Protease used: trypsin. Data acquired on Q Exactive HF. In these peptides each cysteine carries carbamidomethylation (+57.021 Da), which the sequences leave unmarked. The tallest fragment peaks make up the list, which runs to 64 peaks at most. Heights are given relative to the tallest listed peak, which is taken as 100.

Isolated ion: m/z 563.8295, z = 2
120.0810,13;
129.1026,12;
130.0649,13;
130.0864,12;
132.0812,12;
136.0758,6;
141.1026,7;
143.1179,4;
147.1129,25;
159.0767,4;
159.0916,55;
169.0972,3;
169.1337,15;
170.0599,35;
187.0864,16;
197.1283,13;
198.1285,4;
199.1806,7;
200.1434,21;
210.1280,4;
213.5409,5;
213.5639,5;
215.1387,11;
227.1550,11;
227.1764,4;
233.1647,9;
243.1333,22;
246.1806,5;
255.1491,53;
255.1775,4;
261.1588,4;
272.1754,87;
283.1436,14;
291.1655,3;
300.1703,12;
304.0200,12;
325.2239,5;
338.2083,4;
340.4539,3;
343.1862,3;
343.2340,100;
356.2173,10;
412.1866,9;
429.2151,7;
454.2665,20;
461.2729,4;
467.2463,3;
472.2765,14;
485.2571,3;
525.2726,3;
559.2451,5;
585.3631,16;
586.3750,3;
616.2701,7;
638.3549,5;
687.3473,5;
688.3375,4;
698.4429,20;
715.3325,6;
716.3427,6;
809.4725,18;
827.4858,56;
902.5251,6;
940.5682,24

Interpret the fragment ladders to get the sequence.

The 2+ precursor ion, m/z 563.8295, has neutral mass 1125.644 Da.

y-ion ladder, read starting at the C-terminus, from H2O plus a proton (19.018):
y1 147.1129: +128.0951 = K
y2 246.1806: +99.0677 = V
y3 343.2340: +97.0534 = P
y4 472.2765: +129.0425 = E
y5 585.3631: +113.0866 = L/I
y6 698.4429: +113.0798 = L/I
y7 827.4858: +129.0429 = E
y8 940.5682: +113.0824 = L/I
Interval from the last y ion to the full peptide (MH+): 186.08 = W

We read the b series from the N-terminus, starting from a proton (1.007):
b2 300.1703: +299.1630 = a gap consistent with L/I + W
b3 429.2151: +129.0448 = E

The match is WIELLEPVK (calculated mass 1125.643 Da). These steps cannot tell L from I.

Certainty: very high, 99%
Fragment matches: {"147.1129": "y(1)", "246.1806": "y(2)", "343.2340": "y(3)", "472.2765": "y(4)", "585.3631": "y(5)", "698.4429": "y(6)", "827.4858": "y(7)", "940.5682": "y(8)", "300.1703": "b(2)", "429.2151": "b(3)", "129.1026": "y(1)-H2O", "130.0864": "y(1)-NH3", "325.2239": "y(3)-H2O", "454.2665": "y(4)-H2O", "809.4725": "y(7)-H2O", "272.1754": "a(2)", "169.1337": "int. PV-CO", "197.1283": "int. PV", "199.1806": "int. LL-CO", "215.1387": "int. IE-CO", "227.1764": "int. LL", "243.1333": "int. IE", "338.2083": "int. IEL-H2O", "356.2173": "int. IEL", "485.2571": "int. ELLE", "159.0916": "imm W"}